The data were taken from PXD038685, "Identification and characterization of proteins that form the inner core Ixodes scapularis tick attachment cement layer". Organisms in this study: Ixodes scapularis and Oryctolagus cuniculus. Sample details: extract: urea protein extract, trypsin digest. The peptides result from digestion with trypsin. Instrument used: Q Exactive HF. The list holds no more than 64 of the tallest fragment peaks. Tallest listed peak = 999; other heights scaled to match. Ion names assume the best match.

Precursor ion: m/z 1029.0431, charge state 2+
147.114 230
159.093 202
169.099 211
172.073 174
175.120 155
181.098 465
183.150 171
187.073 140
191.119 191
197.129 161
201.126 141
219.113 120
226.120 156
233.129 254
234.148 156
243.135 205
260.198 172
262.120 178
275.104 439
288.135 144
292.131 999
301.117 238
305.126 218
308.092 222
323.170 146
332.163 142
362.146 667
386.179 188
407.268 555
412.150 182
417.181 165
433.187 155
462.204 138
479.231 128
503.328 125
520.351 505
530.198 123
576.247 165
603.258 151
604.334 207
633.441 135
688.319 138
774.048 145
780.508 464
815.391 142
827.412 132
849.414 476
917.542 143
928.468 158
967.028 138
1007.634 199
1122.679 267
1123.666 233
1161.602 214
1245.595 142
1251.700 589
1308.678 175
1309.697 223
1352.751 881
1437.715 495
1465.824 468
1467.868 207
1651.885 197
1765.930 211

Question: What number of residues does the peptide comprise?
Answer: Peptide length = 17 residues.

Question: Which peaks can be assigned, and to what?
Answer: {"147.114": "y1 +K", "260.198": "y2 +L", "407.268": "y3 +F", "520.351": "y4 +L", "633.441": "y5 +L", "780.508": "y6 +F", "1007.634": "y8 +QV", "1251.700": "y10 +ED", "1352.751": "y11 +T", "1465.824": "y12 +L", "1651.885": "y14 +GE", "1765.930": "y15 +N", "292.131": "b2 +YQ", "503.328": "y4-NH3", "275.104": "b2-NH3", "301.117": "int(NGE)"}

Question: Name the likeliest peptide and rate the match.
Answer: YQNGELTEDQVFLLFLK
Probability correct: 99%

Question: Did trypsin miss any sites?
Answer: It has none.